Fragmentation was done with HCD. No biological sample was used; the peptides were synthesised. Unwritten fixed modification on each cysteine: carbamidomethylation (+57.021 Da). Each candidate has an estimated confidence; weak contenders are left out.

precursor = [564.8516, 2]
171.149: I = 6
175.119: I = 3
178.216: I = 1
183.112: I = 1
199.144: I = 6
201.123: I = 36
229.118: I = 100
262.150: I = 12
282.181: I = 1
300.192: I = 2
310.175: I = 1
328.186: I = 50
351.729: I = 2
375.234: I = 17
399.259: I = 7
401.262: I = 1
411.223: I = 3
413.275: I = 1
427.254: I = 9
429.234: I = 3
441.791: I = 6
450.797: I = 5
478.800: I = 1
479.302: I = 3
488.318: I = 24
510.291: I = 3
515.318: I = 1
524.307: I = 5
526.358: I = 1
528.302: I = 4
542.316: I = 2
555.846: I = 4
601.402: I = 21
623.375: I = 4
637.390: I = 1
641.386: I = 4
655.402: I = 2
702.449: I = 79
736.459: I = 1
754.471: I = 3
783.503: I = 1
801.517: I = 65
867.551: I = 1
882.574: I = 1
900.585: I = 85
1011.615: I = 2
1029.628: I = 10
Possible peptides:
#1 VEVVTLLLSR (99%)
Modified residues: none
Monoisotopic mass: 1127.6914 Da
Share of listed intensity explained: 96%
Cleavages seen: 9 of 9
Neutral mass: 1127.689 Da
Order taken from the database: none
Marked peaks: 229.12 [b2], 900.59 [y8], 702.45 [y6], 801.52 [y7], 328.19 [b3], 201.12 [a2], 488.32 [y4], 601.40 [y5], 375.23 [y3], 262.15 [y2], 1029.63 [y9], 427.25 [b4], 399.26 [a4], 199.14 [internal VV], 441.79 [y8-H2O^2+], 171.15 [internal VV-CO], 450.80 [y8^2+], 528.30 [b5], 623.38 [b6-H2O], 555.85 [precursor-H2O^2+], 641.39 [b6], 510.29 [b5-H2O], 754.47 [b7], 429.23 [internal EVVT], 175.12 [y1], 300.19 [a3], 351.73 [y6^2+], 1011.62 [y9-H2O], 867.55 [b8], 515.32 [y9^2+], 310.18 [b3-H2O], 401.26 [y7^2+], 736.46 [b7-H2O], 413.28 [internal VVTL], 882.57 [y8-H2O], 783.50 [y7-H2O]